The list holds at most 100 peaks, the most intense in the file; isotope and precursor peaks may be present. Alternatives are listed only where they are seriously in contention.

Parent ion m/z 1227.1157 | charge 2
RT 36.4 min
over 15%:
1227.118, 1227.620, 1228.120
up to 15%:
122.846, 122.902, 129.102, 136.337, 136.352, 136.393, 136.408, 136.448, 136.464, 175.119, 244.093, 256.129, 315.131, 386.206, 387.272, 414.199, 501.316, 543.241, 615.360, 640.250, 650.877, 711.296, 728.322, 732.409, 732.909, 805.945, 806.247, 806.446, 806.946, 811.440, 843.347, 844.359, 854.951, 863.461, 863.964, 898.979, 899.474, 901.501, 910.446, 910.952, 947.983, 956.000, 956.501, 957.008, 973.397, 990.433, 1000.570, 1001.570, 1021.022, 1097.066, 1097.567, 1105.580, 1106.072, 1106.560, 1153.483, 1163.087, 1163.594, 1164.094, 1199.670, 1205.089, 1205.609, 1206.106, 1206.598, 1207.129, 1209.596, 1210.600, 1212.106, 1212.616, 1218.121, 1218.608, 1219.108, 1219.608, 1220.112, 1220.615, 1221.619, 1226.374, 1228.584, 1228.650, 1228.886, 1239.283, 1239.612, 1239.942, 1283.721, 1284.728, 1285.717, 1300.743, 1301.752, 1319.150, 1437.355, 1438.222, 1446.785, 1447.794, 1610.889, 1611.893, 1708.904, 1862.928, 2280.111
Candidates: {"AGDAVENADFYPSVVFRNNIVR": "high"}
Modified residues: none; Molecular formula: C109H165N31O34; Calculated mass: 2452.2135 Da; Mass error: +1.4 ppm; Matched intensity: 92%; Bond coverage: 14 of 21; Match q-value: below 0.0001; Taxon: Akkermansia muciniphila
Peak labels: 175.12: y1, 244.09: b3, 315.13: b4, 386.21: a5, 387.27: y3, 414.20: b5, 501.32: y4, 543.24: b6, 615.36: y5, 640.25: b7-NH3, 650.88: y11(2+), 711.30: b8-NH3, 728.32: b8, 732.41: y12(2+), 732.91: y12(2+) iso1, 805.95: y13(2+), 806.45: y13(2+) iso1, 806.95: y13(2+) iso2, 843.35: b9, 854.95: y14-NH3(2+), 863.46: y14(2+), 863.96: y14(2+) iso1, 898.98: y15(2+), 899.47: y15(2+) iso1, 901.50: y7-NH3, 956.00: y16(2+), 956.50: y16(2+) iso1, 957.01: y16(2+) iso2, 973.40: b10-NH3, 1000.57: y8-NH3, 1001.57: y8-NH3 iso1, 1097.07: y19-NH3(2+), 1097.57: y19-NH3(2+) iso1, 1105.58: y19(2+), 1106.07: y19(2+) iso1, 1153.48: b11, 1163.09: y20(2+), 1163.59: y20(2+) iso1, 1164.09: y20(2+) iso2, 1218.12: precursor-H2O(2+), 1218.61: precursor-NH3(2+), 1219.11: precursor-NH3(2+) iso1, 1219.61: precursor-NH3(2+) iso2, 1220.11: precursor-NH3(2+) iso3, 1227.12: precursor(2+), 1227.62: precursor(2+) iso1, 1228.12: precursor(2+) iso2, 1283.72: y11-NH3, 1284.73: y11-NH3 iso1, 1300.74: y11, 1301.75: y11 iso1, 1446.79: y12-NH3, 1447.79: y12-NH3 iso1, 1610.89: y13, 1611.89: y13 iso1, 1708.90: y14-NH3

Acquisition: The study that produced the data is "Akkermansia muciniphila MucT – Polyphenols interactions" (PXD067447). Sample species: Akkermansia muciniphila ATCC BAA-835. Recorded for this sample: strain: MucT (ATCC BAA-835); material: cells; medium: basal medium; treatment: vehicle control; time: 21 h. The protease here was trypsin. Fragmentation was carried out by HCD, with Orbitrap Exploris 480 as the instrument.